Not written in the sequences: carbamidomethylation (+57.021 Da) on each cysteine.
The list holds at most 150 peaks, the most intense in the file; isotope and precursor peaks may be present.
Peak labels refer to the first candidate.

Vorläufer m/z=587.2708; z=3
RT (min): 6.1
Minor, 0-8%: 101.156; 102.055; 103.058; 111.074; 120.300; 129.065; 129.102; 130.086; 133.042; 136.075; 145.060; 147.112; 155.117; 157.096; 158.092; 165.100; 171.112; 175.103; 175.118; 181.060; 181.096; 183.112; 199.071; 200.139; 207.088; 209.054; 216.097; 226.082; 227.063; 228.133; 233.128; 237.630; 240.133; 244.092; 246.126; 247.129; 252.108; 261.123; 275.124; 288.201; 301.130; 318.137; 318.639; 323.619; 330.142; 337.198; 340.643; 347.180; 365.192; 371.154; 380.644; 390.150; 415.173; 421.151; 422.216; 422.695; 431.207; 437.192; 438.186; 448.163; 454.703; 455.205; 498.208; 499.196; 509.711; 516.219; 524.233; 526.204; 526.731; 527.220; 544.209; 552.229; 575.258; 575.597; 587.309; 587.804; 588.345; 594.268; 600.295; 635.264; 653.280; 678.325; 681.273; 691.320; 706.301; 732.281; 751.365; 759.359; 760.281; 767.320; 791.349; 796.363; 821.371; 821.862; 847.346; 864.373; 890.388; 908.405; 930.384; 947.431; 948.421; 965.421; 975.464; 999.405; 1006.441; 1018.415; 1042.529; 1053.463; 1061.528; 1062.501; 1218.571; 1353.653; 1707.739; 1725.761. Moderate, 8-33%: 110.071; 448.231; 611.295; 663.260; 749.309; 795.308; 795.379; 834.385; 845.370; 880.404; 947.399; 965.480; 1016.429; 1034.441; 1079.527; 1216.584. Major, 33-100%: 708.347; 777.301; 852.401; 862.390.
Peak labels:
a1 102.055
a1 isotope 103.058
imm H 110.071
imm H isotope 111.074
imm C(cam) 133.042
imm Y 136.075
internal GS 145.060
y1-NH3 158.092
internal IG 171.112
y1 175.118
internal NI-CO 200.139
a2 216.097
b2-H2O 226.082
b2-NH3 227.063
internal NI 228.133
internal PY-CO 233.128
b2 244.092
internal HH-CO 247.129
internal HN 252.108
internal PY 261.123
internal HH 275.124
y2 288.201
internal YH 301.130
internal HNI 365.192
internal NYH 415.173
internal PYC 421.151
internal HNIG 422.216
y3-NH3 431.207
internal YHH 438.186
y3 448.231
b7^2+ 454.703
b7^2+ isotope 455.205
a4 516.219
b4-H2O 526.204
b9^2+ 526.731
b4 544.209
internal NYHH 552.229
b10^2+ 575.258
y4-NH3 594.268
y4 611.295
a5 653.280
b5-H2O 663.260
b5 681.273
y5-NH3 691.320
y5 708.347
a6 767.320
b6-H2O 777.301
b6 795.308
y6 795.379
y7-H2O 834.385
y7 852.401
p^2+ 880.404
b7-H2O 890.388
b7 908.405
b8-H2O 947.399
b8 965.421
y8 965.480
b9-H2O 1034.441
y9-H2O 1061.528
y9-NH3 1062.501
y9 1079.527
y10 1216.584
y11 1353.653
Potential peptides:
* ENYHHNIGSPYCLR | 99%
Chemical formula: C76H110N24O23S; Monoisotopic mass: 1758.7896 Da; Precursor mass error: +0.5 ppm; Matched intensity: 76%; Neutral mass: 1758.791 Da; Order taken from the database: E1-N2

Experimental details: Protease for the digest: trypsin. Data were collected on Orbitrap Fusion Lumos.